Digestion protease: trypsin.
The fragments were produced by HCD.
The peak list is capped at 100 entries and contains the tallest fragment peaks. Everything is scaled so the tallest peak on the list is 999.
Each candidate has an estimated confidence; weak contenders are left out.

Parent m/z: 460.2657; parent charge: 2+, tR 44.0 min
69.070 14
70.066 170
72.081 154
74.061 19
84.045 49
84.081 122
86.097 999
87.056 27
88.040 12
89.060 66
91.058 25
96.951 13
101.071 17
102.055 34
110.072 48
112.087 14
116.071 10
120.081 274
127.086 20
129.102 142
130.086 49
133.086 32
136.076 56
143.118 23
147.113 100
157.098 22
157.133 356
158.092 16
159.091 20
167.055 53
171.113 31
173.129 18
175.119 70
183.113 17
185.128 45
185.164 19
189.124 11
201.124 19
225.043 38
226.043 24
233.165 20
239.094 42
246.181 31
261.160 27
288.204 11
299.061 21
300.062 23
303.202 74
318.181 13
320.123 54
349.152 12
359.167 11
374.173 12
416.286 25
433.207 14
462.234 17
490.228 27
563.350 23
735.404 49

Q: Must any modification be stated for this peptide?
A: No modification to report.

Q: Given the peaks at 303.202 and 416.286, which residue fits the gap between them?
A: With a residue mass of 113.084, leucine or isoleucine (L/I) matches the gap of 113.084.

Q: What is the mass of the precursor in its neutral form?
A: The neutral mass is 918.517 Da, from (m/z − 1.00728) × 2.

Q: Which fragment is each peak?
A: 72.081: imm V, 84.081: imm K-17, 86.097: imm L/I, 88.040: imm D, 120.081: imm F, 129.102: y1-18, 130.086: y1-17, 143.118: internal LG-28, 147.113: y1, 157.098: internal GV, 157.133: a2, 171.113: internal LG, 185.128: b2, 233.165: internal FL-28, 246.181: y2, 261.160: internal FL, 303.202: y3, 318.181: internal FLG, 320.123: internal GDF, 416.286: y4, 433.207: internal LGDF, 563.350: y5, 735.404: y7

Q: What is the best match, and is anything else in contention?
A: ALGDFLGVK (prob. 99%)

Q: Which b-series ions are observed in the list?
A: b2.